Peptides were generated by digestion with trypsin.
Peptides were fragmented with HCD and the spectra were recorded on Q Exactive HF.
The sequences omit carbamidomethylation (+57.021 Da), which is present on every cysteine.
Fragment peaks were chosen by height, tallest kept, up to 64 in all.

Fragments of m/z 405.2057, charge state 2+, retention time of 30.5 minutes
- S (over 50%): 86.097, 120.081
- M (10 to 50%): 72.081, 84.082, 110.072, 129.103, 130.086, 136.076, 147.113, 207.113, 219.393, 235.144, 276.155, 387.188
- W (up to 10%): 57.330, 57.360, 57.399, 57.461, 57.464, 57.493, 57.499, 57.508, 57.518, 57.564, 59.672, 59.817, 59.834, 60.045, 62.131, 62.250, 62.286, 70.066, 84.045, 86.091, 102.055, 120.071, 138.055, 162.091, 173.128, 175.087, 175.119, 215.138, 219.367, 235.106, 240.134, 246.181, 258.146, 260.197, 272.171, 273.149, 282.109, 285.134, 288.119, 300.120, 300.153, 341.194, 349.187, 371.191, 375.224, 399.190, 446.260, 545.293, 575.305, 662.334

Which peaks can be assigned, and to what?
147.113 -> y1 +K; 276.155 -> y2 +E; 375.224 -> y3 +V; 446.260 -> y4 +A; 575.305 -> y5 +E; 662.334 -> y6 +S; 235.106 -> b2 +FS; 129.103 -> y1-18; 130.086 -> y1-17; 258.146 -> y2-18; 207.113 -> a2; 288.119 -> internal SEA; 300.153 -> internal EAV; 387.188 -> internal SEAV; 60.045 -> Imm-S; 72.081 -> Imm-V; 84.045 -> Imm-E-18; 84.082 -> Imm-K-17; 102.055 -> Imm-E; 120.081 -> Imm-F

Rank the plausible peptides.
FSEAVEK (prob. 0.99)

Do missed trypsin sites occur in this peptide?
Missed cleavages: none.